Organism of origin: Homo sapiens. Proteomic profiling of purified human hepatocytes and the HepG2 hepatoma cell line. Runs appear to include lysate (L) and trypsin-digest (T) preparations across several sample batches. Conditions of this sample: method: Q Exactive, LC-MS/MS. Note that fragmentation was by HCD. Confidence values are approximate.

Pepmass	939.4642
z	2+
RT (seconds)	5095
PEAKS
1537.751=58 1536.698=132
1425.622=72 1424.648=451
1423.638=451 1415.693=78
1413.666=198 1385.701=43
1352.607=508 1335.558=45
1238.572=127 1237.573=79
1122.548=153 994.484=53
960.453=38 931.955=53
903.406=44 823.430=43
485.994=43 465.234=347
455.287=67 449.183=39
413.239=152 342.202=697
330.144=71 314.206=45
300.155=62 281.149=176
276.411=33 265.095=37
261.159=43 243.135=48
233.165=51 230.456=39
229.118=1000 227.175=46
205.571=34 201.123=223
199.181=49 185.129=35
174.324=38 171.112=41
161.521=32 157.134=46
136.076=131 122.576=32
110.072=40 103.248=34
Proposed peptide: VEIIAN[Deamidated]DQGNRTTPSYV
Match confidence: low
Also possible: VEILAN[Deamidated]DQGNRTTPSYV - low
The sequence fits with Ile and with Leu.
Labelled peaks (first sequence): 136.076 immonium Y | 157.134 internal IA-CO | 185.129 internal IA | 199.181 internal II-CO | 201.123 a2 | 227.175 internal II | 229.118 b2 | 243.135 internal EI | 281.149 y2 | 300.155 internal IAN[Deamidated] | 314.206 a3 | 342.202 b3 | 413.239 internal IIAN[Deamidated] | 455.287 b4 | 465.234 y4 | 823.430 y7 | 994.484 y9 | 1122.548 y10 | 1237.573 y11 | 1352.607 y12 | 1423.638 y13 | 1424.648 y13 13C